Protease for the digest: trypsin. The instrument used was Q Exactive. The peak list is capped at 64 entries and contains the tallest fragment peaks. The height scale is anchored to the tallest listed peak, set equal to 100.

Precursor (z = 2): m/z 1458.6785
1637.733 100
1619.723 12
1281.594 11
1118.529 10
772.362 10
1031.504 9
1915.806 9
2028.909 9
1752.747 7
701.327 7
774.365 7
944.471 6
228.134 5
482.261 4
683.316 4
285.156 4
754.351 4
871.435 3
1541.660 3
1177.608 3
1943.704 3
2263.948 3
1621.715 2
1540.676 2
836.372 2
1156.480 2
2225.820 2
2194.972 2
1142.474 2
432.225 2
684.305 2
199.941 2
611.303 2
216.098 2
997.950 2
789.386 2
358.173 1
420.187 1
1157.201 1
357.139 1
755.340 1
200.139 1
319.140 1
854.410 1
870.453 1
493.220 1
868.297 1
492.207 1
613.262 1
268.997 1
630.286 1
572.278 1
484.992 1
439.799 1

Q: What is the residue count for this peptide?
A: Its length is 27 residues.

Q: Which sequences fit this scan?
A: NLGFNTAAVLYDPGSDYSSGLYESFTK, confident

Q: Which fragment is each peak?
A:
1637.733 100 y15
1619.723 12 y15-18
1281.594 11 y11
1118.529 10 y10
772.362 10 b8-17
1031.504 9 y9
1915.806 9 y17
2028.909 9 y18
1752.747 7 y16
701.327 7 b7-17
774.365 7 y6
944.471 6 y8
228.134 5 b2
482.261 4 y4
683.316 4 none
285.156 4 b3
754.351 4 none
871.435 3 b9-17
1541.660 3 none
1177.608 3 none
1943.704 3 none
2263.948 3 none
1621.715 2 none
1540.676 2 y14
836.372 2 none
1156.480 2 none
2225.820 2 none
2194.972 2 none
1142.474 2 none
432.225 2 b4
684.305 2 none
199.941 2 none
611.303 2 y5
216.098 2 internal NT
997.950 2 none
789.386 2 b8
358.173 1 internal NTAA
420.187 1 internal GFNT
1157.201 1 none
357.139 1 internal DPGS
755.340 1 none
200.139 1 a2
319.140 1 internal GFN
854.410 1 none
870.453 1 b9-18
493.220 1 none
868.297 1 none
492.207 1 none
613.262 1 none
268.997 1 none
630.286 1 b6-17
572.278 1 none
484.992 1 none
439.799 1 none

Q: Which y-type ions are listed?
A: y4, y5, y6, y8, y9, y10, y11, y14, y15, y16, y17 and y18.

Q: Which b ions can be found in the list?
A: b2, b3, b4 and b8.